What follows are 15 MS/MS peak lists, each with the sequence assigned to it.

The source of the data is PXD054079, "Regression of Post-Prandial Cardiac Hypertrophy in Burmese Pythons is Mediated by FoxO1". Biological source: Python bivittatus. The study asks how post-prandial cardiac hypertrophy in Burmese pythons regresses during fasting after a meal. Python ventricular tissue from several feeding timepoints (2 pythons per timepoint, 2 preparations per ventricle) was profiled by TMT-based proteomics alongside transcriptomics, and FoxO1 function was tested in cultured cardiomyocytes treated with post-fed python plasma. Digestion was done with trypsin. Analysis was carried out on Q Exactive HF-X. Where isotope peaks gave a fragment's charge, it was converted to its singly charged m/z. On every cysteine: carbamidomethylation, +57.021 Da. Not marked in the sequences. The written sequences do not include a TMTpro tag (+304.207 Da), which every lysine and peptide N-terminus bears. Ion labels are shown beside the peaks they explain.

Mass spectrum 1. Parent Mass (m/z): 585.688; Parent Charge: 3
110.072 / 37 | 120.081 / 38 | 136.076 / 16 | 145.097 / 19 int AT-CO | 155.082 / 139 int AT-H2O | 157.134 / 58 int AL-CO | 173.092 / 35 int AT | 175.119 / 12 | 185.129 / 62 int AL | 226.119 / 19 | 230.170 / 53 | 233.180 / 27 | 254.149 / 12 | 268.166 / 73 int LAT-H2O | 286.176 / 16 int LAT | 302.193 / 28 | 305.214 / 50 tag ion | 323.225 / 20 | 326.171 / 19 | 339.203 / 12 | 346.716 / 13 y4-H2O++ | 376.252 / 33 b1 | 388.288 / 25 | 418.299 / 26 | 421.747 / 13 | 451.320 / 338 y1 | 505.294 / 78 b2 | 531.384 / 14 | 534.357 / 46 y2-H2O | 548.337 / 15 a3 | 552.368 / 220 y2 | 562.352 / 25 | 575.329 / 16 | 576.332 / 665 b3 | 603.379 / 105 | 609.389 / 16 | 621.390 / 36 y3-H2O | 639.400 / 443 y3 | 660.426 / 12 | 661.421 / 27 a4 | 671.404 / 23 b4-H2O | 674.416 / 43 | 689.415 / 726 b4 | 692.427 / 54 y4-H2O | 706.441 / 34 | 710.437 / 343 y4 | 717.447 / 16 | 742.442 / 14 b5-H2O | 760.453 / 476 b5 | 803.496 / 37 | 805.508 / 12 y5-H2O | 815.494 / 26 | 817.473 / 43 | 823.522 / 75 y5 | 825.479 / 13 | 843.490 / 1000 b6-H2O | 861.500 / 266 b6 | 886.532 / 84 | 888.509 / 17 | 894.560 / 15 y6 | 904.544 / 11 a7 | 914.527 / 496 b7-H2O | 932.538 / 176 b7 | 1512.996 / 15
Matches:
1) AEALATAIASTK: 99%
Formula: C65[13C]14H137N15[15N]4O24; Residues the ladder does not order: none

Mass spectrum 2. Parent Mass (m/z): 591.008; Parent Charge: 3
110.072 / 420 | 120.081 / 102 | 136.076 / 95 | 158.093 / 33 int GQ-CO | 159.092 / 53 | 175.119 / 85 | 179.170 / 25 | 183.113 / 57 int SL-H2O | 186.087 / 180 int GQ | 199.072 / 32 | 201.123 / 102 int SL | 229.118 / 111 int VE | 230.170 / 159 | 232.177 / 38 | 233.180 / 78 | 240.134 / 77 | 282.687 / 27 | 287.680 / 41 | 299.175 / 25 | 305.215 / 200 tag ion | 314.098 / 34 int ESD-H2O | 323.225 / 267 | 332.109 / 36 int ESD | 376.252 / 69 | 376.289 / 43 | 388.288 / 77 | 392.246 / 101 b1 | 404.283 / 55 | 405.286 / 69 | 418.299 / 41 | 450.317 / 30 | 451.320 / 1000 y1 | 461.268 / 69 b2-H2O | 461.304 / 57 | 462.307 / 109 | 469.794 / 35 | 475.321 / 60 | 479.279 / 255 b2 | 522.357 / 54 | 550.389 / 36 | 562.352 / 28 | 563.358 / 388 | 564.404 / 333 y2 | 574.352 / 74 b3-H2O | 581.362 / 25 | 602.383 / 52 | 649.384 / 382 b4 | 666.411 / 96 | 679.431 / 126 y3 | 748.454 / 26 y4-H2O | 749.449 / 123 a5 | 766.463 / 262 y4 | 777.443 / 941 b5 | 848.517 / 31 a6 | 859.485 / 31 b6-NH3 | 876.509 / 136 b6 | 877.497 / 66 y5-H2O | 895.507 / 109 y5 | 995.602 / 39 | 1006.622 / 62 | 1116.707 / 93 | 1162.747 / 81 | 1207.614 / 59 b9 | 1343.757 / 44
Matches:
1) SSLGQVESDIK: 99%
Formula: C64[13C]14H133N15[15N]4O26; Residues the ladder does not order: L3-G4

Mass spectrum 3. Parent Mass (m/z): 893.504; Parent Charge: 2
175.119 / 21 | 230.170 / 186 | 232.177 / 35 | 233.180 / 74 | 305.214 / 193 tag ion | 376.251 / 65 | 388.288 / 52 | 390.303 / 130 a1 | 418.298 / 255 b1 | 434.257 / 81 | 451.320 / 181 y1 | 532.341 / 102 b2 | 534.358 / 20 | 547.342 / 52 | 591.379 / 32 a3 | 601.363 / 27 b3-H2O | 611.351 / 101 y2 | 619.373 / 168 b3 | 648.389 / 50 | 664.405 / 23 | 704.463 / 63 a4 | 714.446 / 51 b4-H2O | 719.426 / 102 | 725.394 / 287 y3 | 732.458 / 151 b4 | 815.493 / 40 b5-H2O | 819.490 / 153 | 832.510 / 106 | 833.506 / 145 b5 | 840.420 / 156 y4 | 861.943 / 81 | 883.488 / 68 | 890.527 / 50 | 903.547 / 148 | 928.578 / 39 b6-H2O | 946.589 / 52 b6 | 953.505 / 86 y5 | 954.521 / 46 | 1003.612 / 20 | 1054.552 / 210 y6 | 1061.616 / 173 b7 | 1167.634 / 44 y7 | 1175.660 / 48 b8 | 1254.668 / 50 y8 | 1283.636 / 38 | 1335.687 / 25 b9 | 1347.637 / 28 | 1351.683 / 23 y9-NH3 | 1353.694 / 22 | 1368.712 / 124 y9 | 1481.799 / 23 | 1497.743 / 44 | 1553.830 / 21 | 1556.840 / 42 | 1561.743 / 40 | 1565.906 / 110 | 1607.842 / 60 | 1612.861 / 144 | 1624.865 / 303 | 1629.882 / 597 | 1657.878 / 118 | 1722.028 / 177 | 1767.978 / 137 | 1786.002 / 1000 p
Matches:
1) INSITLDNCK: 99%
Formula: C64[13C]14H134N16[15N]4O24S; Residues the ladder does not order: none

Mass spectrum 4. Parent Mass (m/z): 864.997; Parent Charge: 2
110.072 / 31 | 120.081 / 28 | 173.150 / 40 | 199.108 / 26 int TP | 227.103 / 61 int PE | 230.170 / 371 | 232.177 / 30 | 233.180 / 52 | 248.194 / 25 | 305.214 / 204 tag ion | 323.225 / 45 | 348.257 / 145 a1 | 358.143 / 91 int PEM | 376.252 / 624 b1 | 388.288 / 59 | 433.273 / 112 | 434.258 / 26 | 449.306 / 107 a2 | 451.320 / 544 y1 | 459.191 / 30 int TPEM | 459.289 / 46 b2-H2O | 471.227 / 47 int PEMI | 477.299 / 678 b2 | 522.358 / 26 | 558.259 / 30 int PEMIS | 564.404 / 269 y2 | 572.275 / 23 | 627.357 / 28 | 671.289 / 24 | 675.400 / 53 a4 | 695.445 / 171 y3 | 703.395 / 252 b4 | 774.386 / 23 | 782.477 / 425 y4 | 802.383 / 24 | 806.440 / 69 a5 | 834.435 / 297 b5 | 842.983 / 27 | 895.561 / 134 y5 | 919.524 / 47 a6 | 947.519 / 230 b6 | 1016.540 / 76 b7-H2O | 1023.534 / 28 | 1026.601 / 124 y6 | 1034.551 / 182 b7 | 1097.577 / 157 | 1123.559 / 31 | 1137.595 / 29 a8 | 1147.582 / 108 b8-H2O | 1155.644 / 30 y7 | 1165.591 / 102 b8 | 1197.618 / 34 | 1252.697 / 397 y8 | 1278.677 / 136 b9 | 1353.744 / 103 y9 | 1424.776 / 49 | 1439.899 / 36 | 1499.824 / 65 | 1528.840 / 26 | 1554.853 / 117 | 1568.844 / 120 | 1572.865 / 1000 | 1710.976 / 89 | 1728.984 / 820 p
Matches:
1) ATPEMISMLK: 99%
Formula: C64[13C]14H135N13[15N]4O21S2; Residues the ladder does not order: none

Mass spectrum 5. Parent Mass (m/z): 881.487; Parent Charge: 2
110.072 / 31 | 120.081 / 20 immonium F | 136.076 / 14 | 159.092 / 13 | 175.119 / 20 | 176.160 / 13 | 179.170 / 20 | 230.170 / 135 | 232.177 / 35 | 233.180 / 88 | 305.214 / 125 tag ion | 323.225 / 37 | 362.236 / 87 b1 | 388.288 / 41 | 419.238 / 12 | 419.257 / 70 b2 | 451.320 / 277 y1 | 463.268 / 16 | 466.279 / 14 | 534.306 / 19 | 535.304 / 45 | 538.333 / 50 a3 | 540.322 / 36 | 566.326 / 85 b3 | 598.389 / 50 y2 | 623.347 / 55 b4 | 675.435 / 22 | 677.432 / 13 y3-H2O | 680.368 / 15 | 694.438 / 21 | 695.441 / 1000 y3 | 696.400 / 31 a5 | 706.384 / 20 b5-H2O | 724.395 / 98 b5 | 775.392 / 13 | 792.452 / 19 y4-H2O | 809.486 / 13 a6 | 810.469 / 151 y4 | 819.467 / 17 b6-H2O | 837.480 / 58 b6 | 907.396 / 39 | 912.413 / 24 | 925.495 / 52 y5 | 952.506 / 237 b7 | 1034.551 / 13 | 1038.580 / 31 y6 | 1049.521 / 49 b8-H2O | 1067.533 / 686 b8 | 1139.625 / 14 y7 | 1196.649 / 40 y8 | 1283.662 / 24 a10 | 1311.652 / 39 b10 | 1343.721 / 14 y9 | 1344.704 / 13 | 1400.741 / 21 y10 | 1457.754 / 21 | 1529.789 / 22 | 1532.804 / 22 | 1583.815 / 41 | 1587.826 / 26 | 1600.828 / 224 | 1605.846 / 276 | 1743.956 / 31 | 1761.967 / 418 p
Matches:
1) GGFGTLDDPFK: 99%
Formula: C69[13C]14H126N14[15N]4O23; Residues the ladder does not order: none

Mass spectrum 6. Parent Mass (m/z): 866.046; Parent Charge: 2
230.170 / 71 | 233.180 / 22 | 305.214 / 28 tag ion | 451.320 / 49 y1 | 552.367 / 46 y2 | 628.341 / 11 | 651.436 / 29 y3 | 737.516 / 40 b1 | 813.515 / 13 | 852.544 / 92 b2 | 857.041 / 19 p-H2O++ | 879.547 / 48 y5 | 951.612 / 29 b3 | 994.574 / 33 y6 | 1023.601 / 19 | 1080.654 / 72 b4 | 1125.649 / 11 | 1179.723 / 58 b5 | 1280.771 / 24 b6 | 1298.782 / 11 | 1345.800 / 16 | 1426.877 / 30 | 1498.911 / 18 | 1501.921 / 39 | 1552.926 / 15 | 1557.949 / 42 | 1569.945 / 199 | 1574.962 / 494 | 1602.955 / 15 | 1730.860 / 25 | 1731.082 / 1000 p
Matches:
1) KDVEVTK: 99%
Formula: C59[13C]21H138N12[15N]6O22; Residues the ladder does not order: none

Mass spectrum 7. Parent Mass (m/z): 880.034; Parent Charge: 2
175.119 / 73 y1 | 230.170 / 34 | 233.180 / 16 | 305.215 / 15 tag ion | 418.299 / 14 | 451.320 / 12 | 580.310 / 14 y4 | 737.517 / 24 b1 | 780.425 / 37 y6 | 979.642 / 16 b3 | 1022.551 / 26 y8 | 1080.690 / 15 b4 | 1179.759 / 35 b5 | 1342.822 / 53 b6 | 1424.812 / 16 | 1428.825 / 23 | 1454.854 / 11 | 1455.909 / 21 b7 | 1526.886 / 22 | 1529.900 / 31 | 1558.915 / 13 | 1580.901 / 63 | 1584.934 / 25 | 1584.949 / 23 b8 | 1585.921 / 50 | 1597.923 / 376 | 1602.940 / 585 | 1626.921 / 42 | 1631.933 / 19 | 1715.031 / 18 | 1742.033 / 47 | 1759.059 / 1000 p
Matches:
1) KLETVYLER: 90%
Formula: C68[13C]14H137N15[15N]4O22; Residues the ladder does not order: L2-E3

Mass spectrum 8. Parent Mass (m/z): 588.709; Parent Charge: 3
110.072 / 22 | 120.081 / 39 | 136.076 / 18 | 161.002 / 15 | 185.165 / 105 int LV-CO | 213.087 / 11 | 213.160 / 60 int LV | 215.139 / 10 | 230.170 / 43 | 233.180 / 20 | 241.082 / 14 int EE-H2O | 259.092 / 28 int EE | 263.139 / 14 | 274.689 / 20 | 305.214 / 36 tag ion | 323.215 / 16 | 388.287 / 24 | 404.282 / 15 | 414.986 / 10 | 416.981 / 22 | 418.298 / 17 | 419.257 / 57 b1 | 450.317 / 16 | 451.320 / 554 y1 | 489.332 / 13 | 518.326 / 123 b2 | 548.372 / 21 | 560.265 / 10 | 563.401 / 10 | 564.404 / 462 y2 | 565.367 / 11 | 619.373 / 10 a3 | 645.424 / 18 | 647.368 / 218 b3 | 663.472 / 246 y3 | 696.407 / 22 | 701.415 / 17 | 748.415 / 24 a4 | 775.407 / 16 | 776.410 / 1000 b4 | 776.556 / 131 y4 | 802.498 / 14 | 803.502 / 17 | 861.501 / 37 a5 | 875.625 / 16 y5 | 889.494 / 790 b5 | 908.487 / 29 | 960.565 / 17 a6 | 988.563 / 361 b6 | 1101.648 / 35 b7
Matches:
1) NVEELVIVLK: 99%
Formula: C69[13C]14H144N14[15N]4O22; Residues the ladder does not order: none

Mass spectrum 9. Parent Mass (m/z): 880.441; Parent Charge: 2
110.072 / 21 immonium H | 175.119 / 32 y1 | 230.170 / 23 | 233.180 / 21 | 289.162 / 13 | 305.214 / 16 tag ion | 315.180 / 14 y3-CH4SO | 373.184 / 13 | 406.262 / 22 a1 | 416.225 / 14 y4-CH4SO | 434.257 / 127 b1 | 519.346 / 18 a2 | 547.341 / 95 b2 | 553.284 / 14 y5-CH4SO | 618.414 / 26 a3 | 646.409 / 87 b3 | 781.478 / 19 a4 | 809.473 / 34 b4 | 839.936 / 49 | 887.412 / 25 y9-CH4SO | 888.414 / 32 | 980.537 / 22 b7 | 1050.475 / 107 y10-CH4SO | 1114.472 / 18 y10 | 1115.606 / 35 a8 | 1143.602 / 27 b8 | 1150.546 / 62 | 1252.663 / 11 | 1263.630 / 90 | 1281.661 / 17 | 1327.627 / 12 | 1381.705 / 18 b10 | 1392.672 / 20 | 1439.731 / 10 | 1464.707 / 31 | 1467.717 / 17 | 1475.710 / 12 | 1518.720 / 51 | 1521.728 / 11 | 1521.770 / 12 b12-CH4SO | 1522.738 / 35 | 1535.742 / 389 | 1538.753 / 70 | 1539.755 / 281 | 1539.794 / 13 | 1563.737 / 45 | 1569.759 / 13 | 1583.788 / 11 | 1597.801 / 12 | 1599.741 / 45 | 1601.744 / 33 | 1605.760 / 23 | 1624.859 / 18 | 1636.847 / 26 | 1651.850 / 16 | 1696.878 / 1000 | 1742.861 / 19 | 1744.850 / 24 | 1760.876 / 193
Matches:
1) ELVYGGGYHTGM(+15.99)R: 99%
Formula: C71[13C]7H119N19[15N]2O23S; Residues the ladder does not order: H9-T10, G11-M12

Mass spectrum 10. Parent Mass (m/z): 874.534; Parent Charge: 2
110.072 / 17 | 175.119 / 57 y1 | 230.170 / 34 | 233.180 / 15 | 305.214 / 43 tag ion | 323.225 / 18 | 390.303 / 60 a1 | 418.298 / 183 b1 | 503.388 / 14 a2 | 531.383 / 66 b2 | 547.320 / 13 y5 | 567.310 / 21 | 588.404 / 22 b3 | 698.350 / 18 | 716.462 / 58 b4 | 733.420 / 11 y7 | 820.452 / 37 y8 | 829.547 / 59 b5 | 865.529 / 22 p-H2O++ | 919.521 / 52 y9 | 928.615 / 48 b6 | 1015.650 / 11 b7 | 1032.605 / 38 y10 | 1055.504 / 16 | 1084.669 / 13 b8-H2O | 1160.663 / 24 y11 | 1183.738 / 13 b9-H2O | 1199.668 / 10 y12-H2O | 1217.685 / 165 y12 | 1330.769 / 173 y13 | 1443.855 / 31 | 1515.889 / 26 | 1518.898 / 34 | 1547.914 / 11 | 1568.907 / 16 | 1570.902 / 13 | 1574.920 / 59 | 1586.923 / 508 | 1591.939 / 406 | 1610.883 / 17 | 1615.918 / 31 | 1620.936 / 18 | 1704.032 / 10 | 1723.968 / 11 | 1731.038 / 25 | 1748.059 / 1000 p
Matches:
1) LIGQIVSSVTASLR: 99%
Formula: C71[13C]7H139N19[15N]2O23; Residues the ladder does not order: S8-V9, T10-L13

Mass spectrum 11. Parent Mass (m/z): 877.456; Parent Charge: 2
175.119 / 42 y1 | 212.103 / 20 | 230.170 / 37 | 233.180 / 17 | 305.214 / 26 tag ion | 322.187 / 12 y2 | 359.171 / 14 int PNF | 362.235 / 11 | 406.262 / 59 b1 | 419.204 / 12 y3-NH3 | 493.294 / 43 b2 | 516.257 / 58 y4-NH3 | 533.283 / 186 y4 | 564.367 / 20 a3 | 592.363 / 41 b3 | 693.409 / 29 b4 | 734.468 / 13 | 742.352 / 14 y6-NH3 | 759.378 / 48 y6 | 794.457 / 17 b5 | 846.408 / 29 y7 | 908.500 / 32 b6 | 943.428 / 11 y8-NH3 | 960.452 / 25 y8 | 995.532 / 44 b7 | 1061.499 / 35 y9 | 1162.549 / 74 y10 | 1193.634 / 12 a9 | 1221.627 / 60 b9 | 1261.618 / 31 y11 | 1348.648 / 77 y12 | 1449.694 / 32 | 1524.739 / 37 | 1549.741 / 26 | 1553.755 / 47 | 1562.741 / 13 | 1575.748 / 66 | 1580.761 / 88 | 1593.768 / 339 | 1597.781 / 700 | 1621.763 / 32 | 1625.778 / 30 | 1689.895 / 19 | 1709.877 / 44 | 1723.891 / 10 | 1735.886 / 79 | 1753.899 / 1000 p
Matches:
1) TSVTTNSPEPNFR: 99%
Formula: C69[13C]7H121N19[15N]2O26; Residues the ladder does not order: P8-E9, P10-N11

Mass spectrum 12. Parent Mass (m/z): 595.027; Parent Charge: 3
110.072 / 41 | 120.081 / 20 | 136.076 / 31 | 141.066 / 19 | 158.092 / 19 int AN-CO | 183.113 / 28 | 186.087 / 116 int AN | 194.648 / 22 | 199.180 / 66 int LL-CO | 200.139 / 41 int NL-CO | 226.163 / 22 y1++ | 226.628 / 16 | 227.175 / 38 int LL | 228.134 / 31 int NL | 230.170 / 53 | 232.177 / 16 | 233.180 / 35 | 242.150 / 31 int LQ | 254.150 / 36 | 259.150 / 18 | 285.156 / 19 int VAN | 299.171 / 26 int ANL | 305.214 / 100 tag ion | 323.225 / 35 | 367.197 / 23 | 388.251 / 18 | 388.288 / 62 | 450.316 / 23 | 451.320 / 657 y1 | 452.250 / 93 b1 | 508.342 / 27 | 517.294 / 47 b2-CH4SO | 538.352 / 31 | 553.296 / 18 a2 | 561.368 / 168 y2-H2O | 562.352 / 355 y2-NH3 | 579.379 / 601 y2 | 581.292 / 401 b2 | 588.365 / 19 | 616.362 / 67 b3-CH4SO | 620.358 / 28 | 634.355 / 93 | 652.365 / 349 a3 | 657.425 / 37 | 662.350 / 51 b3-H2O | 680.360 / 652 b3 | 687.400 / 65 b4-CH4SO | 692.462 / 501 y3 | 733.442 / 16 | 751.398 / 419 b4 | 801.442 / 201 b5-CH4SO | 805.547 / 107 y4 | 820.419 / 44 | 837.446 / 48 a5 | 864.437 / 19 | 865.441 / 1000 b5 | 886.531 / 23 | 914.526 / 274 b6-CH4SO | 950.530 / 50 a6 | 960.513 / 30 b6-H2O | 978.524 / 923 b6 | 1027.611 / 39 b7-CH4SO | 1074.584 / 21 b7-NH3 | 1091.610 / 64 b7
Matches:
1) M(+15.99)EVANLLLQK: 99%
Formula: C67[13C]14H141N15[15N]4O22S; Residues the ladder does not order: none

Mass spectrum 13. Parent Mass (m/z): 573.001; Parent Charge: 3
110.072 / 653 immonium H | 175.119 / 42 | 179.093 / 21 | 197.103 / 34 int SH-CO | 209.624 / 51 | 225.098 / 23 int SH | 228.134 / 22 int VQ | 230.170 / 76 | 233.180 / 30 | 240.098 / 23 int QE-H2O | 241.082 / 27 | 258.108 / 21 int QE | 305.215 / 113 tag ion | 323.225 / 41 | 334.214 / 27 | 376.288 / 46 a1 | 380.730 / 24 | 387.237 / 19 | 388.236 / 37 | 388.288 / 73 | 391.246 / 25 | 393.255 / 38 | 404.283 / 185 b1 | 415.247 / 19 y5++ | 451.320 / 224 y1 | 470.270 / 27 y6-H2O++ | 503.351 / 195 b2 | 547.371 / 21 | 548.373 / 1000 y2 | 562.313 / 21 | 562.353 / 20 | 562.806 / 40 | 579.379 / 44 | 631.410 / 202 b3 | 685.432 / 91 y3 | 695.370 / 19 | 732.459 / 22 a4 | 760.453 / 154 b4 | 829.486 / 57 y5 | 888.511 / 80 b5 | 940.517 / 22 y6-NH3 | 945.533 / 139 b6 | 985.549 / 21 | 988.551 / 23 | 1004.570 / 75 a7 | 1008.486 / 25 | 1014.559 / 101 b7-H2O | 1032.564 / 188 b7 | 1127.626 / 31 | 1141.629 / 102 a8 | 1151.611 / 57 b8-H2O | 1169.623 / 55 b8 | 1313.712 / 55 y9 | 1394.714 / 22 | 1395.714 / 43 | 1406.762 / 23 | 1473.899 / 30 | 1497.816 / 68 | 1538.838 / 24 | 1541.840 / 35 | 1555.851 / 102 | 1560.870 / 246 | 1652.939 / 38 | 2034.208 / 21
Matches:
1) VVQEQGSHPK: 99%
Formula: C63[13C]14H127N17[15N]4O22; Residues the ladder does not order: none

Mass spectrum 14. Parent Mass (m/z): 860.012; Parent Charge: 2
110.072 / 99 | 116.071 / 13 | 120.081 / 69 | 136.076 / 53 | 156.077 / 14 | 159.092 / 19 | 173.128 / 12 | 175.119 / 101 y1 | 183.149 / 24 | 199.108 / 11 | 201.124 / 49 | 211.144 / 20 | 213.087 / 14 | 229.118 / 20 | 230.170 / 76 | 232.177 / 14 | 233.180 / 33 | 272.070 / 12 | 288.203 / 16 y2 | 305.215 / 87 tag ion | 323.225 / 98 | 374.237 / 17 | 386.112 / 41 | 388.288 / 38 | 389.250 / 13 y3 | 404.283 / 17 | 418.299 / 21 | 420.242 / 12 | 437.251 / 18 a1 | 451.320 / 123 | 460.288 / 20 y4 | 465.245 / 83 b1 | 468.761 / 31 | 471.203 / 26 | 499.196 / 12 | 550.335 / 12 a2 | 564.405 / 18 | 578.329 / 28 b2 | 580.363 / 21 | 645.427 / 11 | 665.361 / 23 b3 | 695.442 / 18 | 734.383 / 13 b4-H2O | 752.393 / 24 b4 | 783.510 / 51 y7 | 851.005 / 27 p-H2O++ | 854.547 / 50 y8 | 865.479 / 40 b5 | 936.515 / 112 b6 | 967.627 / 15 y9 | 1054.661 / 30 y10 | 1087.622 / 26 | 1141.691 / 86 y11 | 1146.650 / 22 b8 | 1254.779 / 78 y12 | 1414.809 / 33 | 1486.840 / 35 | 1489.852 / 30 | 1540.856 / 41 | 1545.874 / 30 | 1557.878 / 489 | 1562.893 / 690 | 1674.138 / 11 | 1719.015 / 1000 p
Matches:
1) CLSSLAPILATIR: 99%
Formula: C70[13C]7H136N18[15N]2O21S; Residues the ladder does not order: P7-I8

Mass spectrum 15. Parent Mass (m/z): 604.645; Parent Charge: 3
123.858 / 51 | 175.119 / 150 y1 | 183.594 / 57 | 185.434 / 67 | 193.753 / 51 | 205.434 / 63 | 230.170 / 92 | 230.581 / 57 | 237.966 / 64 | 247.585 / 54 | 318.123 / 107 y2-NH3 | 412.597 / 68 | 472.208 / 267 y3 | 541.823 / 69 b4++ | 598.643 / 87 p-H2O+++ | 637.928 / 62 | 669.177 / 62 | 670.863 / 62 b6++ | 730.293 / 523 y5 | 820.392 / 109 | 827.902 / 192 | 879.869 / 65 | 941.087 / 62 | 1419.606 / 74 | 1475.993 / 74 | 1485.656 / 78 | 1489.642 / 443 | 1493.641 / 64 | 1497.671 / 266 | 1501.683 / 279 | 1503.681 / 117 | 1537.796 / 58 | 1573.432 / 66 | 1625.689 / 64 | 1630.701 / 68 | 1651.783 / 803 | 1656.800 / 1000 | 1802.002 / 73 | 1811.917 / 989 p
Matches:
1) TEKDEEHCR: 90%
Formula: C62[13C]14H124N18[15N]4O26S; Residues the ladder does not order: T1-D4, H7-C8